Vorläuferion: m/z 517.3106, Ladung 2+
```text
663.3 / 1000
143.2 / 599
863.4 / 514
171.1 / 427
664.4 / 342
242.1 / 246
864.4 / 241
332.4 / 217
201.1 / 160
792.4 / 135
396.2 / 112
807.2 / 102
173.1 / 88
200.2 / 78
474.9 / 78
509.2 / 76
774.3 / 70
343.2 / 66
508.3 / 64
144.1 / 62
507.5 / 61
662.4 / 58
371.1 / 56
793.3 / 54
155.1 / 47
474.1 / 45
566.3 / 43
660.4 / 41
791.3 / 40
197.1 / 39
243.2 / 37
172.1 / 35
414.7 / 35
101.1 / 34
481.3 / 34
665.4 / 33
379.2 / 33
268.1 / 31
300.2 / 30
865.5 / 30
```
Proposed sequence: AVAEPGIQLK[Label:13C(6)15N(2)] [high, 99%]
Elemental formula: C40[13C]6H80N10[15N]2O14; Calculated monoisotopic mass: 1032.6059 Da; Error: +0.7 ppm; Share of listed intensity explained: 78%; Bonds covered: 8 of 9; Measured neutral mass: 1032.607 Da
Marked peaks:
* 155.1 = y1
* 268.1 = y2
* 396.2 = y3
* 509.2 = y4
* 566.3 = y5
* 663.3 = y6
* 332.4 = y6²⁺
* 792.4 = y7
* 863.4 = y8
* 171.1 = b2
* 242.1 = b3
* 371.1 = b4
* 379.2 = y3-NH3
* 774.3 = y7-H2O
* 143.2 = a2
* 343.2 = a4
* 664.4 = y6 iso1
* 793.3 = y7 iso1
* 864.4 = y8 iso1

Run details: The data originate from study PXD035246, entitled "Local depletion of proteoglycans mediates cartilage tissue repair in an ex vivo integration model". The sample material stems from Sus scrofa domesticus. Porcine articular cartilage explants were injured (cut) or left uninjured and cultured to study how damaged cartilage surfaces integrate. Newly synthesized proteins were labelled by pulsed SILAC (heavy arginine and lysine for 7 days after a light pre-culture) and the integration tissue was analysed by proteomics. The sample: material: articular cartilage explant; medium: SILAC DMEM with 10% dialyzed FBS, heavy arginine and lysine. Proteolytic enzyme: trypsin. The instrument was Orbitrap Fusion Lumos, and the fragmentation method was HCD. MS2 resolution: low (0.5 m/z tolerance).